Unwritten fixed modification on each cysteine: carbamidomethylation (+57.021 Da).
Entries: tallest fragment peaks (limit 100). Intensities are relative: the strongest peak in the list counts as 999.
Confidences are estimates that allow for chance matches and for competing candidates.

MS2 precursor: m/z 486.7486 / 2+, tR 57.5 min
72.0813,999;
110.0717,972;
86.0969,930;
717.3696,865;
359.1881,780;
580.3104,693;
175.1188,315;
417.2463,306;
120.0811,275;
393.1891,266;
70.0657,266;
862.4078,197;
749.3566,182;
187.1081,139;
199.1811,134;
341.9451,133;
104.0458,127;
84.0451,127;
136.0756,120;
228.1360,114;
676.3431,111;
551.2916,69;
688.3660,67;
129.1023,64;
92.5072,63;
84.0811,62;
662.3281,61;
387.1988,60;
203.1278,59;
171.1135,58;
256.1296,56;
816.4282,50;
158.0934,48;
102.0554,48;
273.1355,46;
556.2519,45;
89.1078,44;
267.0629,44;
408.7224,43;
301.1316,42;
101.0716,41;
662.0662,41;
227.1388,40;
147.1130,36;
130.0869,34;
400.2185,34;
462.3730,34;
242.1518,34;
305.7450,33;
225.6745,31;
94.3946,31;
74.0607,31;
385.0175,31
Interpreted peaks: y1 = 175.1188 | y3 = 417.2463 | y4 = 580.3104 | y5 = 717.3696 | y5++ = 359.1881 | y6++ = 408.7224 | b3 = 256.1296 | b4 = 393.1891 | b5 = 556.2519 | y1-NH3 = 158.0934 | y3-NH3 = 400.2185 | a3 = 228.1360 | internal AV = 171.1135 | internal HY-CO = 273.1355 | internal HY = 301.1316 | V immonium = 72.0813 | E-H2O immonium = 84.0451 | L/I immonium = 86.0969 | E immonium = 102.0554 | H immonium = 110.0717 | Y immonium = 136.0756
Match: (fo)-GAVHYLER [75%]
Neutral mass: 971.483 Da

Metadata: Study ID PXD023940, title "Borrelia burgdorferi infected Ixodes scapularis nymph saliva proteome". Sample details: organism: Ixodes scapularis; material: saliva. Peptides were produced with trypsin as the protease. The instrument was Q Exactive.